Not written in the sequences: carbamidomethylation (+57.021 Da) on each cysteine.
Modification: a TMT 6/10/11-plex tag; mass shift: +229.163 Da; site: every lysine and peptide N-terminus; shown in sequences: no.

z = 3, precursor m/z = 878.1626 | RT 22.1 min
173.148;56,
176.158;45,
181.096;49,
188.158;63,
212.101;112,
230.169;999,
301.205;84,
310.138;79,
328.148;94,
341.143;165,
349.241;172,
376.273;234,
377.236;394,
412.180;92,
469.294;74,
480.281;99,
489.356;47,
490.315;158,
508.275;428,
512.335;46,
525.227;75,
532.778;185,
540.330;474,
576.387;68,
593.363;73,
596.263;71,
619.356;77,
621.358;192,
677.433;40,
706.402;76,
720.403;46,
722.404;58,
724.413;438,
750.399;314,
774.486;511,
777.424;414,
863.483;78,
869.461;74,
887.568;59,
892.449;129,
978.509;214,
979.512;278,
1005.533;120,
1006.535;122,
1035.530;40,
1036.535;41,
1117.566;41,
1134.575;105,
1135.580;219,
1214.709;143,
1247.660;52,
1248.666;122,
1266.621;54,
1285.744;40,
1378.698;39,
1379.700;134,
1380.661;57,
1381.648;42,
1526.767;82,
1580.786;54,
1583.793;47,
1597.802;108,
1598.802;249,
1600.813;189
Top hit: APAAPSPNEALVAPTEIPTSLK
Confidence in the match: almost certain, 99%
Close rivals: nothing close
Monoisotopic mass: 2631.4889 Da
Explained intensity: 45%
Measured neutral mass: 2631.466 Da
Annotated peaks:
173.148;56 <?>,
176.158;45 <?>,
181.096;49 <?>,
188.158;63 <?>,
212.101;112 <?>,
230.169;999 <intact tag>,
301.205;84 <b1>,
310.138;79 <internal PTE-H2O>,
328.148;94 <internal PTE>,
341.143;165 <internal PNE>,
349.241;172 <?>,
376.273;234 <y1>,
377.236;394 <?>,
412.180;92 <internal PNEA>,
469.294;74 <b3>,
480.281;99 <?>,
489.356;47 <y2>,
490.315;158 <?>,
508.275;428 <?>,
512.335;46 <a4>,
525.227;75 <internal PSPNE>,
532.778;185 <?>,
540.330;474 <b4>,
576.387;68 <y3>,
593.363;73 <?>,
596.263;71 <internal PSPNEA>,
619.356;77 <?>,
621.358;192 <?>,
677.433;40 <y4>,
706.402;76 <b6-H2O>,
720.403;46 <?>,
722.404;58 <?>,
724.413;438 <b6>,
750.399;314 <?>,
774.486;511 <y5>,
777.424;414 <?>,
863.483;78 <?>,
869.461;74 <?>,
887.568;59 <y6>,
892.449;129 <?>,
978.509;214 <?>,
979.512;278 <?>,
1005.533;120 <?>,
1006.535;122 <?>,
1035.530;40 <?>,
1036.535;41 <?>,
1117.566;41 <b10-H2O>,
1134.575;105 <?>,
1135.580;219 <b10>,
1214.709;143 <y9>,
1247.660;52 <?>,
1248.666;122 <b11>,
1266.621;54 <?>,
1285.744;40 <y10>,
1378.698;39 <?>,
1379.700;134 <?>,
1380.661;57 <?>,
1381.648;42 <?>,
1526.767;82 <?>,
1580.786;54 <?>,
1583.793;47 <?>,
1597.802;108 <?>,
1598.802;249 <?>,
1600.813;189 <?>
Looks chimeric with: FMIELDGTENK, 2+, precursor 877.97. Ions: y2 490.32; b2 508.28; y3 619.36; b3 621.36; y4 720.40; b4 750.40; y5 777.42; b5 863.48; y6 892.45; b6 978.51; y7 1005.53; b7 1035.53; y8 1134.58; y9 1247.66; y10 1378.70

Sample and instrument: Enzymatic digestion was performed using trypsin. Fragmentation mode: HCD.